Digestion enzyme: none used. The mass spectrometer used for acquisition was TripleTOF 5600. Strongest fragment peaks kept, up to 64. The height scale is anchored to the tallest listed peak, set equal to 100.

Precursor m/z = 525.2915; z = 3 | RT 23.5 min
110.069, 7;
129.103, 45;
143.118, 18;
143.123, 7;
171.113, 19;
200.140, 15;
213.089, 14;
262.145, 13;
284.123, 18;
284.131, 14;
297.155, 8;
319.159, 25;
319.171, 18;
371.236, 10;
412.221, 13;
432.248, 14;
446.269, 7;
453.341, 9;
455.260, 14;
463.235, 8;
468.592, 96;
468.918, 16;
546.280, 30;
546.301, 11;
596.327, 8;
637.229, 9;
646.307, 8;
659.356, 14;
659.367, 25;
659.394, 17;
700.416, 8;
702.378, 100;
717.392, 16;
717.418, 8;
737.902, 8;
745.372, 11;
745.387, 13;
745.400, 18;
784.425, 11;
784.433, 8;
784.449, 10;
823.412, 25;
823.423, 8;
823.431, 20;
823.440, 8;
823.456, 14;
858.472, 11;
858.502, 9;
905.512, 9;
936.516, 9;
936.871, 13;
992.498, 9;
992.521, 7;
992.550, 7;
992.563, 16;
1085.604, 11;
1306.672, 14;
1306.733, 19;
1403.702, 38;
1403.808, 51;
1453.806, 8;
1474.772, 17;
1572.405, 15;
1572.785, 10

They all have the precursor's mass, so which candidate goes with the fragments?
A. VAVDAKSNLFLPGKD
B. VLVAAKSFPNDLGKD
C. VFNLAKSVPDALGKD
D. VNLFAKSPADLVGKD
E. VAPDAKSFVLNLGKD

E: VAPDAKSFVLNLGKD. b and y ion matches: 6 for A, 5 for B, 5 for C, 5 for D and 11 for E.

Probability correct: 99%
Fragment ions: 702.38 -> y13^2+ | 468.59 -> y13^3+ | 546.28 -> y5 | 319.16 -> y3 | 659.37 -> y6 | 171.11 -> b2 | 284.12 -> internal-APD | 143.12 -> a2 | 1474.77 -> y14 | 432.25 -> y4 | 262.15 -> y2 | 412.22 -> internal-PDAK | 905.51 -> y8 | 737.90 -> y14^2+ | 992.55 -> y9